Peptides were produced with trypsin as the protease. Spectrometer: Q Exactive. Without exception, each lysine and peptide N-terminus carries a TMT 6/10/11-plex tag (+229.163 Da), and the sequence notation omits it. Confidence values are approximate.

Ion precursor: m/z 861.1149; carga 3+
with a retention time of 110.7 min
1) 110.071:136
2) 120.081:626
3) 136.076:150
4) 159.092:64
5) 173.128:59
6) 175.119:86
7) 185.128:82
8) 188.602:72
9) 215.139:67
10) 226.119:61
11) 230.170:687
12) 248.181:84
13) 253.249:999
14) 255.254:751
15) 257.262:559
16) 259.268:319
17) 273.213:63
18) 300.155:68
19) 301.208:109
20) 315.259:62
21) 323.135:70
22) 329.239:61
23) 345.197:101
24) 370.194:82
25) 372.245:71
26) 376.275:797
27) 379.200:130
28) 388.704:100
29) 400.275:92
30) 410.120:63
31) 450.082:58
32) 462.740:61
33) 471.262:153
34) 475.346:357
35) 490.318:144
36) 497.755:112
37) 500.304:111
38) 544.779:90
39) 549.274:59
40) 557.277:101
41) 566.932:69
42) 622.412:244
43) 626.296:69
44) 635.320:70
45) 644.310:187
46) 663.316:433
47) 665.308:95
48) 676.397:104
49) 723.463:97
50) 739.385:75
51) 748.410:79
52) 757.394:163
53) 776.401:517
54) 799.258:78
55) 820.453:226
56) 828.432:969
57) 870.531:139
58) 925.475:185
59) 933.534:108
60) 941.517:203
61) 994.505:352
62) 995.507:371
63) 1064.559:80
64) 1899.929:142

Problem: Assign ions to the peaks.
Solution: 159.092 imm. W | 230.170 intact tag | 345.197 b1 | 376.275 y1 | 490.318 y2 | 557.277 b3 | 626.296 b4-H2O | 644.310 b4 | 676.397 y3 | 739.385 b5-H2O | 757.394 b5 | 820.453 y5 | 828.432 b6 | 933.534 y6 | 941.517 b7

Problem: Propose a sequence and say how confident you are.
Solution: DPDSIALM[Oxidation]VMQAMLGSWNK
Posterior probability: 0.90
Also possible: DPDSIALMVM[Oxidation]QAMLGSWNK, probability 0.05

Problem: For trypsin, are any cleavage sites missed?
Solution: None.

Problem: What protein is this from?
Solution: mitochondrial processing peptidase (KIW84_034697, A0A9D4Y4M4, Pisum sativum), residues 350 to 368.

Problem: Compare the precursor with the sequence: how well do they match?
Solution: Since the calculated m/z is 861.1125, the error works out to +2.8 ppm.

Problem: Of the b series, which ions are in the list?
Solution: b1, b3, b4, b5, b6 and b7.